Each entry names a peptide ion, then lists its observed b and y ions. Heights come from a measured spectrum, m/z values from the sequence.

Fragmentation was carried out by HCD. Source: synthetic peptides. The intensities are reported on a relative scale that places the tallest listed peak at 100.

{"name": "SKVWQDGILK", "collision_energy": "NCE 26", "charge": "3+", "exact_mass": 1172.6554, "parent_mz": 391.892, "mass": [147.113, 187.144, 216.134, 251.145, 260.197, 315.203, 372.687, 373.281, 430.237, 430.302, 501.282, 543.819, 545.329, 673.388, 801.389, 859.467], "height": [40, 2, 49, 28, 59, 30, 2, 10, 6, 61, 27, 15, 100, 16, 4, 7], "ion": ["y1", "y3++", "b2", "b4++", "y2", "b3", "b6++", "y3", "y7++", "y4", "b4", "y9++", "y5", "y6", "b7", "y7"]}

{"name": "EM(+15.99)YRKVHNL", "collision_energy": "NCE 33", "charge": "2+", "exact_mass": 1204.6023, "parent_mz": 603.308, "mass": [246.145, 383.204, 480.740, 537.761, 823.413, 929.532, 960.472], "height": [45, 55, 100, 62, 25, 20, 28], "ion": ["y2", "y3", "b7++", "b8++", "b6", "y7", "b7"]}

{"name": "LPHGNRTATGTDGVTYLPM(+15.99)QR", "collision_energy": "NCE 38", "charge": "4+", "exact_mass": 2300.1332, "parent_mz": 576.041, "mass": [175.119, 211.144, 274.136, 303.178, 330.679, 348.203, 450.213, 474.754, 503.265, 519.267, 547.266, 553.789, 611.302, 639.813, 660.350, 689.347, 739.871, 776.416, 823.413, 847.453, 924.461, 1221.597, 1278.619], "height": [15, 7, 19, 9, 3, 7, 6, 2, 5, 1, 100, 3, 11, 41, 18, 12, 5, 3, 9, 2, 5, 4, 9], "ion": ["y1", "b2", "y4++", "y2", "y5++", "b3", "y3", "b9++", "b10++", "b5", "y4", "b11++", "b12++", "b13++", "y5", "b14++", "b15++", "b7", "y6", "b8", "y7", "b12", "b13"]}

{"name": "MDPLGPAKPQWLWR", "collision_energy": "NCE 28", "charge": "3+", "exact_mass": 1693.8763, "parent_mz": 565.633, "mass": [175.119, 247.075, 344.127, 361.198, 443.240, 457.212, 474.282, 507.288, 514.233, 542.806, 591.333, 619.843, 660.362, 676.385, 724.912, 782.425, 788.420, 885.473, 1013.568, 1084.605, 1181.658, 1238.679], "height": [1, 11, 4, 1, 3, 1, 2, 4, 3, 1, 22, 100, 2, 30, 46, 8, 1, 15, 1, 1, 1, 1], "ion": ["y1", "b2", "b3", "y2", "y6++", "b4", "y3", "y7++", "b5", "y8++", "y9++", "y10++", "y4", "y11++", "y12++", "y13++", "y5", "y6", "y7", "y8", "y9", "y10"]}

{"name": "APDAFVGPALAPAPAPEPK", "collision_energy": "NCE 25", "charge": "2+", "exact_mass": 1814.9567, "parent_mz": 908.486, "mass": [169.097, 244.166, 284.124, 355.161, 470.261, 502.230, 579.830, 601.298, 608.340, 638.351, 657.874, 658.320, 731.409, 806.441, 826.409, 872.967, 877.478, 939.493, 990.562, 1010.531, 1061.599, 1158.652, 1178.620, 1215.673, 1314.742, 1346.710, 1461.810, 1532.847, 1572.806, 1647.874], "height": [1, 8, 9, 10, 9, 24, 1, 43, 1, 11, 2, 25, 2, 28, 4, 4, 24, 13, 7, 16, 2, 58, 5, 100, 30, 5, 8, 1, 3, 1], "ion": ["b2", "y2", "b3", "b4", "y4", "b5", "y12++", "b6", "y13++", "y6", "y14++", "b7", "y15++", "y8", "b9", "y18++", "y9", "b10", "y10", "b11", "y11", "y12", "b13", "y13", "y14", "b15", "y15", "y16", "b17", "y17"]}